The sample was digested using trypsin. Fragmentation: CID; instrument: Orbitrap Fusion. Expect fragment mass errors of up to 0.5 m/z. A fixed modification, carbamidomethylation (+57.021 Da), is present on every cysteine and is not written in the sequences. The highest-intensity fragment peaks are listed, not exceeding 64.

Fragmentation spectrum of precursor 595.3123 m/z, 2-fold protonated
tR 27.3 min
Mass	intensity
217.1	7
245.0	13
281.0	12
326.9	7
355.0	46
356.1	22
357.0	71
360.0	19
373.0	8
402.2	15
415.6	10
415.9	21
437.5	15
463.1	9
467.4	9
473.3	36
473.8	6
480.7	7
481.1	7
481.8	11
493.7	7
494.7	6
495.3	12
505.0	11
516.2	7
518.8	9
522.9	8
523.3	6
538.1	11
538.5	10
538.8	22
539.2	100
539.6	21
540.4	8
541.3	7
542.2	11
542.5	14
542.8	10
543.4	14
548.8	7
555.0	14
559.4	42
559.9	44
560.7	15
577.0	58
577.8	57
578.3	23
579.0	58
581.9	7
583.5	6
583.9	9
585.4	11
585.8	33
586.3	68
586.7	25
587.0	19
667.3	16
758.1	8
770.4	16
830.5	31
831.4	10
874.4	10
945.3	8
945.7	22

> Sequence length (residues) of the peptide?
A total of 9 residues.

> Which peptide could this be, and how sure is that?
IMDYKHNIR (99%)

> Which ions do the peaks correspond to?
402.2 = y3 +NIR | 539.2 = y4 +H | 667.3 = y5 +K | 830.5 = y6 +Y | 415.9 = y6^2 | 945.3 = y7 +D | 473.3 = y7^2 | 538.8 = y8^2 +M | 245.0 = b2 +IM | 360.0 = b3 +D | 523.3 = b4 +Y | 770.4 = b6-18 | 217.1 = a2 | 586.3 = prec-18^2 | 831.4 = y6 iso1

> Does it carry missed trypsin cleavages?
1 in total, after K5.

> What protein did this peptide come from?
Elongation factor 2 (LOS1, Q9ASR1), residues 12 to 20.

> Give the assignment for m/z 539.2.
The peak at m/z 539.2 is y4: the last 4 residues (HNIR), charge 1+.